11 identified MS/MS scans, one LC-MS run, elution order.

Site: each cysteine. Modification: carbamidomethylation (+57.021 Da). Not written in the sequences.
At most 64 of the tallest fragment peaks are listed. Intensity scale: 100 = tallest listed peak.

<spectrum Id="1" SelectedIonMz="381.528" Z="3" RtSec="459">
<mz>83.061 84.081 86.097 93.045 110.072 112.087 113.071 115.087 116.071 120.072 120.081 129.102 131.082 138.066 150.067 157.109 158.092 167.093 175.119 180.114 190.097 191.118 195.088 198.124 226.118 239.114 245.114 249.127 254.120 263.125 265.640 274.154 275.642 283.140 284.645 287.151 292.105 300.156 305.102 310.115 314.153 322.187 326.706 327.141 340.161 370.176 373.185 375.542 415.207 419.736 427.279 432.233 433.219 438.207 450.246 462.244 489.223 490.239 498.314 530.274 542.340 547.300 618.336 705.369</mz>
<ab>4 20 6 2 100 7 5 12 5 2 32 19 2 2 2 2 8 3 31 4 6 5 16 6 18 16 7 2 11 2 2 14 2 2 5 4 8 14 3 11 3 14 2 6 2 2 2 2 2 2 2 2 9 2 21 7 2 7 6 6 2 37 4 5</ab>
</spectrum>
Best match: HGDKSAPQFR (prob. 99%)
Formula: C49H75N17O15 | Monoisotopic mass: 1141.5629 Da | Explained intensity: 69% | Neutral mass: 1141.562 Da | Order not fixed by the main ion series: H1-G2
Ion assignments: 84.081 (imm. K-NH3); 110.072 (imm. H); 112.087 (imm. R-NH3); 120.081 (imm. F); 157.109 (y1-H2O); 158.092 (y1-NH3); 167.093 (a2); 175.119 (y1); 195.088 (b2); 198.124 (internal PQ-CO); 226.118 (internal PQ); 254.120 (b5-H2O²⁺); 263.125 (b5²⁺); 265.640 (y4-NH3²⁺); 274.154 (y4²⁺); 292.105 (b3-H2O); 310.115 (b3); 322.187 (y2); 373.185 (internal PQF); 432.233 (y3-H2O); 433.219 (y3-NH3); 438.207 (b4); 450.246 (y3); 530.274 (y4-NH3); 547.300 (y4); 618.336 (y5); 705.369 (y6)

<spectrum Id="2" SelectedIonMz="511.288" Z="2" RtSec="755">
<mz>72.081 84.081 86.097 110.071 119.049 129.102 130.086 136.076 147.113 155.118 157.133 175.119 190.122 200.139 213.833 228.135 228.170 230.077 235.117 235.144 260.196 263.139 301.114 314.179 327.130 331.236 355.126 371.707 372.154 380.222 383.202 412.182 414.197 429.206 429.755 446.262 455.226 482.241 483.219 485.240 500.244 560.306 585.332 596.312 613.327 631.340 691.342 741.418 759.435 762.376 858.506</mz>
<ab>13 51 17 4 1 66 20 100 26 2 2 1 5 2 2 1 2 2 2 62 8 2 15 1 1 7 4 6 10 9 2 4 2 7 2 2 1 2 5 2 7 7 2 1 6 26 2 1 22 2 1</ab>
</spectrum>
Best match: YVKANDALK (prob. 99%)
Formula: C46H76N12O14 | Monoisotopic mass: 1020.5604 Da | Explained intensity: 91% | Neutral mass: 1020.561 Da | Order not fixed by the main ion series: none
Ion assignments: 72.081 (imm. V); 84.081 (imm. K-NH3); 86.097 (imm. L/I); 129.102 (y1-H2O); 130.086 (y1-NH3); 136.076 (imm. Y); 147.113 (y1); 200.139 (internal KA); 228.170 (internal VK); 230.077 (internal ND); 235.144 (a2); 260.196 (y2); 263.139 (b2); 301.114 (internal AND); 314.179 (internal KAN); 331.236 (y3); 371.707 (y7-NH3²⁺); 372.154 (internal ANDA); 380.222 (y7²⁺); 414.197 (internal NDAL); 429.206 (internal KAND); 429.755 (y8²⁺); 446.262 (y4); 560.306 (y5); 613.327 (y6-H2O); 631.340 (y6); 691.342 (b6); 741.418 (y7-H2O); 759.435 (y7); 762.376 (b7); 858.506 (y8)

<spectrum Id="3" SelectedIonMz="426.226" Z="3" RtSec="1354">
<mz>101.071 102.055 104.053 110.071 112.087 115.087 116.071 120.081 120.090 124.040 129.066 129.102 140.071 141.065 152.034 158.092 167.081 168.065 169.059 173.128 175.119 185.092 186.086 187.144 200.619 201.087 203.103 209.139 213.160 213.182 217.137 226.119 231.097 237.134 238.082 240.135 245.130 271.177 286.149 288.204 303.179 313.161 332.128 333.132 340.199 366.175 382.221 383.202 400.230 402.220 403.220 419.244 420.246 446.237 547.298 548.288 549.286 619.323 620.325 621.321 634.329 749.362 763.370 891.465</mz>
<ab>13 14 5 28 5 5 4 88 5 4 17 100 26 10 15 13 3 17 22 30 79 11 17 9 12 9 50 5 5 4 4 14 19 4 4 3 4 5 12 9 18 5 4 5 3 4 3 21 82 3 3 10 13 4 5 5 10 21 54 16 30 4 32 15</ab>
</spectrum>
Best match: GQSLKESFPQR (prob. 99%)
Formula: C55H89N17O18 | Monoisotopic mass: 1275.6571 Da | Explained intensity: 47% | Neutral mass: 1275.656 Da | Order not fixed by the main ion series: G1-Q2, S3-L4
Ion assignments: 101.071 (imm. Q); 102.055 (imm. E); 112.087 (imm. R-NH3); 120.081 (imm. F); 158.092 (a2); 169.059 (b2-NH3); 175.119 (y1); 186.086 (b2); 200.619 (y3²⁺); 226.119 (internal PQ); 245.130 (internal FP); 286.149 (y2-NH3); 303.179 (y2); 382.221 (y3-H2O); 383.202 (y3-NH3); 400.230 (y3); 446.237 (y7²⁺); 547.298 (y4); 634.329 (y5); 763.370 (y6); 891.465 (y7)

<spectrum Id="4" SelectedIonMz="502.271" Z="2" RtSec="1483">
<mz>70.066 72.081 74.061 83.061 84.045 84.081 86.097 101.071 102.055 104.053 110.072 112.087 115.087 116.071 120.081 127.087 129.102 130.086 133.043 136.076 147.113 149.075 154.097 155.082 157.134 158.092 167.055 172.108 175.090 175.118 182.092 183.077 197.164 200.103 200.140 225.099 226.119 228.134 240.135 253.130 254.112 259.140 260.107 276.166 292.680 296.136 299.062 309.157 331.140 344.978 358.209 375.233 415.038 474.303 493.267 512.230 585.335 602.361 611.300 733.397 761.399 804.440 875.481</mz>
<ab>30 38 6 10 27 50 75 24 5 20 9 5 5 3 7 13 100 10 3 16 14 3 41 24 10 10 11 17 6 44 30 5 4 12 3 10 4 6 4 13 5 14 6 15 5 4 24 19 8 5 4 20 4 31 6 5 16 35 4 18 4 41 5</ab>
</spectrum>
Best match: QAAMQVVTR (prob. 99%)
Formula: C41H74N14O13S | Monoisotopic mass: 1002.5280 Da | Explained intensity: 48% | Neutral mass: 1002.527 Da | Order not fixed by the main ion series: none
Ion assignments: 72.081 (imm. V); 74.061 (imm. T); 84.045 (imm. Q-NH3); 101.071 (a1); 104.053 (imm. M); 112.087 (imm. R-NH3); 158.092 (y1-NH3); 172.108 (a2); 175.118 (y1); 182.092 (b2-H2O); 183.077 (b2-NH3); 200.103 (b2); 200.140 (internal QV-CO); 228.134 (internal QV); 253.130 (b3-H2O); 254.112 (b3-NH3); 259.140 (y2-NH3); 260.107 (internal MQ); 276.166 (y2); 292.680 (y5-H2O²⁺); 358.209 (y3-NH3); 375.233 (y3); 474.303 (y4); 493.267 (prec-H2O²⁺); 512.230 (b5-H2O); 585.335 (y5-NH3); 602.361 (y5); 611.300 (b6-H2O); 733.397 (y6); 804.440 (y7); 875.481 (y8)

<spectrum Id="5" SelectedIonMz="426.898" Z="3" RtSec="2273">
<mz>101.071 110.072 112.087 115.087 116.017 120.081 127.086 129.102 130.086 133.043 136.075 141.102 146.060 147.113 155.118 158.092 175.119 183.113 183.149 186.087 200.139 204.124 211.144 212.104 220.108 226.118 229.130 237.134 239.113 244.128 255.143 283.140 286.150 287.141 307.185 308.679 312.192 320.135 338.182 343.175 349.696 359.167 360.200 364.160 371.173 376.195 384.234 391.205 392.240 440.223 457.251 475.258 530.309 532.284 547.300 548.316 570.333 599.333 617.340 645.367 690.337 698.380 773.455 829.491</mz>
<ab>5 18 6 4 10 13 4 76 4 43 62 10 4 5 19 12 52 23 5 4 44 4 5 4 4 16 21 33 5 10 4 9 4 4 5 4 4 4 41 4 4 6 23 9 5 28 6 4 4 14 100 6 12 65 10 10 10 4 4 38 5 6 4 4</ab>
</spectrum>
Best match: NLYDKLGVSNR (prob. 99%)
Formula: C55H91N17O18 | Monoisotopic mass: 1277.6728 Da | Explained intensity: 46% | Neutral mass: 1277.672 Da | Order not fixed by the main ion series: N1-Y3, S9-N10
Ion assignments: 112.087 (imm. R-NH3); 136.075 (imm. Y); 158.092 (y1-NH3); 175.119 (y1); 200.139 (a2); 229.130 (y4-H2O²⁺); 244.128 (internal DK); 359.167 (y3-NH3); 376.195 (y3); 391.205 (b3); 457.251 (y4-H2O); 475.258 (y4); 532.284 (y5); 645.367 (y6); 773.455 (y7)

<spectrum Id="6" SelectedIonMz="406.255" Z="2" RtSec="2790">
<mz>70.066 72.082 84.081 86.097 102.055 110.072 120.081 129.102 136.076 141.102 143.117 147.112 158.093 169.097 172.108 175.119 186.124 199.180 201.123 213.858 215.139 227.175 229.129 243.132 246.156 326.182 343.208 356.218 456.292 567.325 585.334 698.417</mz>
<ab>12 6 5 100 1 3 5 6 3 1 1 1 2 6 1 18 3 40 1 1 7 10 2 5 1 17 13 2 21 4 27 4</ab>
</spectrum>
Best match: LLELPAR (prob. 99%)
Formula: C37H66N10O10 | Monoisotopic mass: 810.4963 Da | Explained intensity: 89% | Neutral mass: 810.495 Da | Order not fixed by the main ion series: none
Ion assignments: 70.066 (imm. P); 86.097 (imm. L/I); 102.055 (imm. E); 141.102 (internal PA-CO); 158.093 (y1-NH3); 169.097 (internal PA); 175.119 (y1); 199.180 (a2); 215.139 (internal LE-CO); 227.175 (b2); 229.129 (y2-NH3); 243.132 (internal LE); 246.156 (y2); 326.182 (y3-NH3); 343.208 (y3); 356.218 (b3); 456.292 (y4); 567.325 (y5-H2O); 585.334 (y5); 698.417 (y6)

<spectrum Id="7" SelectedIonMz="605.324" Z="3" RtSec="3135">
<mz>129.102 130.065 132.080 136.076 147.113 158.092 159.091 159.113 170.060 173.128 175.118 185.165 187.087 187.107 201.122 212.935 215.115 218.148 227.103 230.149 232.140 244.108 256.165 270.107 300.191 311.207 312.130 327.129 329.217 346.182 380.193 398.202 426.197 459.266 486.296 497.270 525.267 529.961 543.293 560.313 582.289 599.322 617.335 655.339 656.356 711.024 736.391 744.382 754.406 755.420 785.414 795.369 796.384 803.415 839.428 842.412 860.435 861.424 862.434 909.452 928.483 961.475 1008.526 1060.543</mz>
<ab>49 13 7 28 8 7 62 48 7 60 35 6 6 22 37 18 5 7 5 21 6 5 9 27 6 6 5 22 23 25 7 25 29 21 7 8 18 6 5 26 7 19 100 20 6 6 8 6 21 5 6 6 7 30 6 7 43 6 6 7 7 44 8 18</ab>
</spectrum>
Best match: TKVPGDGVVTGWGTINGR (prob. 99%)
Formula: C79H128N24O25 | Monoisotopic mass: 1812.9482 Da | Explained intensity: 65% | Neutral mass: 1812.950 Da | Order not fixed by the main ion series: T1-K2, P4-G7
Ion assignments: 158.092 (y1-NH3); 159.091 (imm. W); 173.128 (internal VT-CO); 175.118 (y1); 201.122 (internal VT); 215.115 (y2-NH3); 230.149 (b2); 232.140 (y2); 244.108 (internal GW); 256.165 (internal GVV); 270.107 (internal PGD); 300.191 (internal VVT); 311.207 (b3-H2O); 327.129 (internal PGDG); 329.217 (b3); 346.182 (y3); 426.197 (internal PGDGV); 459.266 (y4); 497.270 (b11-H2O²⁺); 525.267 (internal PGDGVV); 560.313 (y5); 617.335 (y6); 655.339 (b7); 736.391 (b8-H2O); 754.406 (b8); 803.415 (y7); 860.435 (y8); 961.475 (y9); 1060.543 (y10)

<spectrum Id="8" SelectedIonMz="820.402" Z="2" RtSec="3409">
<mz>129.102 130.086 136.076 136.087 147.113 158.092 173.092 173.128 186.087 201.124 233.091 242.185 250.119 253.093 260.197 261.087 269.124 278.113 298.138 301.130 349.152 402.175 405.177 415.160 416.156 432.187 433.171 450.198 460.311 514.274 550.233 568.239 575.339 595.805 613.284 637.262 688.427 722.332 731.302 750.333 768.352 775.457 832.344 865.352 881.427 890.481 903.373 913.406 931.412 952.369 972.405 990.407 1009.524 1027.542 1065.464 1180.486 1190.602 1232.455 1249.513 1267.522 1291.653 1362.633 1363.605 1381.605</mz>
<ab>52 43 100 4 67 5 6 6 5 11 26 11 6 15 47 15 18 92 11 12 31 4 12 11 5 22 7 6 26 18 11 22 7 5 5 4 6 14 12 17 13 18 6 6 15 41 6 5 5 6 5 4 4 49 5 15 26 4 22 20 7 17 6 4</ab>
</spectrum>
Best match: YNATYHDSLDSLLK (prob. 99%)
Formula: C73H110N18O25 | Monoisotopic mass: 1638.7890 Da | Explained intensity: 75% | Neutral mass: 1638.789 Da | Order not fixed by the main ion series: Y1-N2
Ion assignments: 129.102 (y1-H2O); 130.086 (y1-NH3); 136.076 (imm. Y); 147.113 (y1); 158.092 (internal NA-CO); 173.092 (internal AT); 173.128 (internal SL-CO); 186.087 (internal NA); 201.124 (internal SL); 242.185 (y2-H2O); 250.119 (a2); 253.093 (internal HD); 260.197 (y2); 261.087 (b2-NH3); 278.113 (b2); 301.130 (internal YH); 349.152 (b3); 402.175 (internal TYH); 416.156 (internal YHD); 432.187 (b4-H2O); 450.198 (b4); 460.311 (y4); 514.274 (y9²⁺); 575.339 (y5); 595.805 (y10²⁺); 688.427 (y6); 775.457 (y7); 865.352 (b7); 890.481 (y8); 1009.524 (y9-H2O); 1027.542 (y9); 1065.464 (b9); 1180.486 (b10); 1190.602 (y10); 1249.513 (b11-H2O); 1267.522 (b11); 1291.653 (y11)

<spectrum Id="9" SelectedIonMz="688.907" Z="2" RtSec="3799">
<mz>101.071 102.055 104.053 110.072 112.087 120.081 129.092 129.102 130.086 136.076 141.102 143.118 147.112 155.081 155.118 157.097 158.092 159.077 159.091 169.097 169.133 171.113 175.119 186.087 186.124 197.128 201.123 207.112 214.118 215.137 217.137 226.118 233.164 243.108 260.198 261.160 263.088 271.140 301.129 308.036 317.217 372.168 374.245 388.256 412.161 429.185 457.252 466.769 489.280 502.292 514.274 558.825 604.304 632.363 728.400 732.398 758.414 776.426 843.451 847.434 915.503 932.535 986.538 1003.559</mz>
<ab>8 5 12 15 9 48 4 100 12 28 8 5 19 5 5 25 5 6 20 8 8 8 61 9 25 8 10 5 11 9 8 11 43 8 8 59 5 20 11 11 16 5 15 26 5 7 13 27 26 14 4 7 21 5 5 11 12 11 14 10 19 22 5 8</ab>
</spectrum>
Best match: IFLAPVYELRR (prob. 98%)
Formula: C66H105N17O15 | Monoisotopic mass: 1375.7976 Da | Explained intensity: 40% | Neutral mass: 1375.799 Da | Order not fixed by the main ion series: P5-R10
Ion assignments: 102.055 (imm. E); 112.087 (imm. R-NH3); 120.081 (imm. F); 136.076 (imm. Y); 158.092 (y1-NH3); 175.119 (y1); 233.164 (a2); 261.160 (b2); 374.245 (b3); 466.769 (y7²⁺); 502.292 (y8²⁺); 558.825 (y9²⁺); 632.363 (y10²⁺); 758.414 (internal PVYELR); 915.503 (b8-H2O); 932.535 (y7); 986.538 (y8-NH3); 1003.559 (y8)

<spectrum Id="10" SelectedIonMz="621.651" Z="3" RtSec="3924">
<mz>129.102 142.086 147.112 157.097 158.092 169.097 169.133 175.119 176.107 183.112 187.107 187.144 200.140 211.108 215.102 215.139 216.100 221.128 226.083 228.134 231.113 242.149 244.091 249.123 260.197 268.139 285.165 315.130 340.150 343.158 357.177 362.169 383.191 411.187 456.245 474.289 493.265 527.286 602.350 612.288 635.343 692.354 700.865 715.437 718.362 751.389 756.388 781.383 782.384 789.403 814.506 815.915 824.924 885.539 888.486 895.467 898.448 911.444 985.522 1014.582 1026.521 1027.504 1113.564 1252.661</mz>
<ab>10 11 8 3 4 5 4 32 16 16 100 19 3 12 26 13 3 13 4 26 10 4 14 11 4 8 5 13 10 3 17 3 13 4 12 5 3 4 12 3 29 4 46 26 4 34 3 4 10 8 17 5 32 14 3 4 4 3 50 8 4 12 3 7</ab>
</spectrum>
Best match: DVFTMGARPVANMNALR (prob. 99%)
Formula: C79H131N25O23S2 | Monoisotopic mass: 1861.9291 Da | Explained intensity: 52% | Neutral mass: 1861.931 Da | Order not fixed by the main ion series: D1-V2, G6-R8, P9-V10, N12-L16
Ion assignments: 158.092 (y1-NH3); 175.119 (y1); 187.107 (a2); 215.102 (b2); 221.128 (internal FT-CO); 231.113 (internal FT-H2O); 249.123 (internal FT); 285.165 (internal GAR); 362.169 (b3); 493.265 (y9²⁺); 635.343 (y12²⁺); 692.354 (y13-NH3²⁺); 700.865 (y13²⁺); 718.362 (y6); 751.389 (y14²⁺); 789.403 (y7); 815.915 (y15-H2O²⁺); 824.924 (y15²⁺); 985.522 (y9); 1252.661 (y12-NH3)

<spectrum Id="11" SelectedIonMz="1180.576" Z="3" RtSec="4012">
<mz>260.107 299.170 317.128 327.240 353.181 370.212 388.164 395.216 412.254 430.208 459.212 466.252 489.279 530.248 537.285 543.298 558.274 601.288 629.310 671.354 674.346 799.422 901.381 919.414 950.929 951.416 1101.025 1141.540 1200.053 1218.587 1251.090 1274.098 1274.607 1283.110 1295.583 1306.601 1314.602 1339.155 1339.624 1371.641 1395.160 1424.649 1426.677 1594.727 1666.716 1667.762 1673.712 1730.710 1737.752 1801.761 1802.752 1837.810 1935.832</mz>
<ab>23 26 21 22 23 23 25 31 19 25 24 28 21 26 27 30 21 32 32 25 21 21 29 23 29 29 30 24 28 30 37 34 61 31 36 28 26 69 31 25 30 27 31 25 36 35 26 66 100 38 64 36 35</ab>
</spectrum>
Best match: AVALGMQQIQTGAASIVVAGGQESMSQSTHAAHM(ox)R (prob. 90%)
Formula: C145H243N47O50S3 | Monoisotopic mass: 3538.7079 Da | Explained intensity: 43% | Neutral mass: 3538.706 Da | Order not fixed by the main ion series: A1-G5, Q10-T11, G12-V17, G21-H30, H33-R35
Ion assignments: 317.128 (internal GMQ); 388.164 (internal MQQ); 395.216 (y3-CH4SO); 412.254 (b5); 430.208 (internal LGMQ); 459.212 (y3); 466.252 (y4-CH4SO); 530.248 (y4); 537.285 (y5-CH4SO); 543.298 (b6); 601.288 (y5); 671.354 (b7); 674.346 (y6-CH4SO); 799.422 (b8); 901.381 (y17²⁺); 950.929 (y18²⁺); 1200.053 (y24²⁺); 1295.583 (y12-CH4SO); 1314.602 (y26²⁺); 1426.677 (y28-NH3²⁺); 1673.712 (y15); 1730.710 (y16); 1801.761 (y17); 1802.752 (y17 iso1)

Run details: Species sampled: Hyphomicrobium sp. MC8b. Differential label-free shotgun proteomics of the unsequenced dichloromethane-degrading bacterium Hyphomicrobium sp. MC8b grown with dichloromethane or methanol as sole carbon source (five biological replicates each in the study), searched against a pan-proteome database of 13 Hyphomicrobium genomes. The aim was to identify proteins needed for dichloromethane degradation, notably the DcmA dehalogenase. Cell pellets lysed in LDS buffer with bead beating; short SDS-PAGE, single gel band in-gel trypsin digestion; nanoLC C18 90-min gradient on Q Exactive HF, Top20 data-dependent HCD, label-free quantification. Conditions of this sample: strain: MC8b; material: cells; medium: mineral minimal medium; time: exponential phase; genome: PRJEB40967. The digestion used trypsin. Data acquired on Q Exactive HF.